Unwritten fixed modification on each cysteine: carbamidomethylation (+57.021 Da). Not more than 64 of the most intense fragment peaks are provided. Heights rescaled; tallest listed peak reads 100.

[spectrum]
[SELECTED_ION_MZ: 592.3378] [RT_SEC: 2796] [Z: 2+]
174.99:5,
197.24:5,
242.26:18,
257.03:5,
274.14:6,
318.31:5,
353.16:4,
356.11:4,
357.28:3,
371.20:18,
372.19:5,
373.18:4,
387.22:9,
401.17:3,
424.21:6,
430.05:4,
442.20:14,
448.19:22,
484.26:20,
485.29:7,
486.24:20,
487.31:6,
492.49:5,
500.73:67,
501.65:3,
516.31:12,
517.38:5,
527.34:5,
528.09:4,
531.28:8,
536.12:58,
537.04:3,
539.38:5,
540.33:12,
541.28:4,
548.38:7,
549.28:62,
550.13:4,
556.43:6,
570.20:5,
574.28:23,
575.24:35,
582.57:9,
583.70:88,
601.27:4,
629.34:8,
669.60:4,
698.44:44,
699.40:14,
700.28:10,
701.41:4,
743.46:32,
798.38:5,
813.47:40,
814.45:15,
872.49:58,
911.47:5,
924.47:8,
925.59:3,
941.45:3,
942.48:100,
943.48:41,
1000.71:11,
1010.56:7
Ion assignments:
174.99,y1
274.14,y2
387.22,y3
484.26,y4
698.44,y6
813.47,y7
942.48,y8
536.12,y9^2
242.26,b2
371.20,b3
486.24,b4
601.27,b5
924.47,y8-18
353.16,b3-18
583.70,prec-18^2
372.19,b3 13C
485.29,y4 13C
487.31,b4 13C
699.40,y6 13C
814.45,y7 13C
925.59,y8-18 13C
943.48,y8 13C
Matches: {"LKEN[Deamidated]DVPIVR": "98%"}
Theoretical neutral mass: 1182.6608 Da | Error: +0.2 ppm

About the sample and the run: The biological material was derived from Thermaerobacillus caldiproteolyticus. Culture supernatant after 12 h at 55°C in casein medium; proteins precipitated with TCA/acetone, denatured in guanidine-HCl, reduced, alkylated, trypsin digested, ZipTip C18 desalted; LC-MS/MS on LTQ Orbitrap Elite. Experimental condition: strain: 1A02591; material: culture supernatant (secretome); medium: casein medium (0.3% casein, 0.2% yeast extract, artificial seawater, pH 7.5); time: 12 h growth at 55°C; extract: TCA/acetone precipitated proteins, trypsin digest; genome: JAEILW000000000. Digestion was done with trypsin. Instrument = LTQ Orbitrap Elite; fragmentation = CID. Fragment masses are of low resolution, good to about 0.5 m/z.